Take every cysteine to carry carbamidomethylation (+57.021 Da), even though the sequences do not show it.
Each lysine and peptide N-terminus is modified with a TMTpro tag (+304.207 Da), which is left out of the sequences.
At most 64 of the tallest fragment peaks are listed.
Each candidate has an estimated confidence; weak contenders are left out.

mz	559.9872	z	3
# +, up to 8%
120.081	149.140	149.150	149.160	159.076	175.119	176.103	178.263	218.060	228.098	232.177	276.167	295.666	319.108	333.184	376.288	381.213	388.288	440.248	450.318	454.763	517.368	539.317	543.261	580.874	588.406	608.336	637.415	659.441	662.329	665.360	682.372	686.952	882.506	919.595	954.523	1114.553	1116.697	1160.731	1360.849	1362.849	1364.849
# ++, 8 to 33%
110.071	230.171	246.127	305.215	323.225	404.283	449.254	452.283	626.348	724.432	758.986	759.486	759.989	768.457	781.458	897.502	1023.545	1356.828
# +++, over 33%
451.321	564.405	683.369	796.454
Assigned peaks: y1 = 451.321; y2 = 564.405; y3 = 724.432; y4 = 781.458; y5 = 882.506; b1 = 452.283; b2 = 539.317; b3 = 626.348; b4 = 683.369; b5 = 796.454; b6 = 897.502; b7 = 954.523; b8 = 1114.553; b3-H2O = 608.336; b4-H2O = 665.360; a5 = 768.457; int TG = 159.076; int GC = 218.060; int TGC = 319.108; F immonium = 120.081; cleaved tag = 305.215
Peptide: FSSGITGCIK, 0.99
Molecular formula: C62[13C]14H126N14[15N]4O21S | Theoretical neutral mass: 1676.9417 Da | Error: -1.1 ppm | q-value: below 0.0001 | Source protein: Basement membrane-specific heparan sulfate proteoglycan core protein (Hspg2, Q05793) | Residues: 3664-3673 | Protein's organism: Mus musculus

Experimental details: The analysed material came from Mus musculus. The enzyme used for digestion was trypsin. Instrument used: Orbitrap Fusion Lumos. Fragmentation used: HCD.